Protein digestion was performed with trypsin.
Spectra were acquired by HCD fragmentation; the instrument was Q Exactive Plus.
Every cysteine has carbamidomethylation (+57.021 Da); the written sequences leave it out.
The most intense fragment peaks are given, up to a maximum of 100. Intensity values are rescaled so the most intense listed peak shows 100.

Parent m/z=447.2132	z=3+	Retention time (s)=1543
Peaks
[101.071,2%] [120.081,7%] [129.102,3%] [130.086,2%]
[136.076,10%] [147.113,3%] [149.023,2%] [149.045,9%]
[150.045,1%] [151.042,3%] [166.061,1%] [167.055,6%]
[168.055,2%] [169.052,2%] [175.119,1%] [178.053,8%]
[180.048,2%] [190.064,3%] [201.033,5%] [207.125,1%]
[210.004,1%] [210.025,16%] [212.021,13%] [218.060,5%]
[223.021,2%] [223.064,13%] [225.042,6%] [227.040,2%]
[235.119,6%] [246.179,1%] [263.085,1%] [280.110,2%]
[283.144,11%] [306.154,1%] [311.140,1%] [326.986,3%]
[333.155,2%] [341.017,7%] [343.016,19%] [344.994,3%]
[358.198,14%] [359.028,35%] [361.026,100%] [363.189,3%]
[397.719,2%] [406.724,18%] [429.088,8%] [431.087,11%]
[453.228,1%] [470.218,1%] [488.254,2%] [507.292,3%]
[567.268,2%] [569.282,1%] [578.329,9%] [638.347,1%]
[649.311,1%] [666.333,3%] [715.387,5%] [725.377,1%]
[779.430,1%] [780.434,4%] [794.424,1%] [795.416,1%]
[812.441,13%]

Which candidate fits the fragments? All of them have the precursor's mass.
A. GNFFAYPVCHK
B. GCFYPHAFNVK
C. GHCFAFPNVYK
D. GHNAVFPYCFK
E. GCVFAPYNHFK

B, GCFYPHAFNVK. Compare the matched b and y ions: 1 for A, 10 for B, 1 for C, 1 for D and 2 for E.

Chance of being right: 0.99
Identified fragments: 120.08 [immonium F] | 129.10 [y1-H2O] | 130.09 [y1-NH3] | 136.08 [immonium Y] | 147.11 [y1] | 190.06 [a2] | 218.06 [b2] | 246.18 [y2] | 306.15 [int(PHA)] | 333.16 [int(AFN)] | 358.20 [y6 2+] | 406.72 [y7 2+] | 488.25 [y8 2+] | 507.29 [y4] | 567.27 [int(PHAFN)] | 578.33 [y5] | 666.33 [int(PHAFNV)] | 715.39 [y6] | 795.42 [y7-NH3] | 812.44 [y7]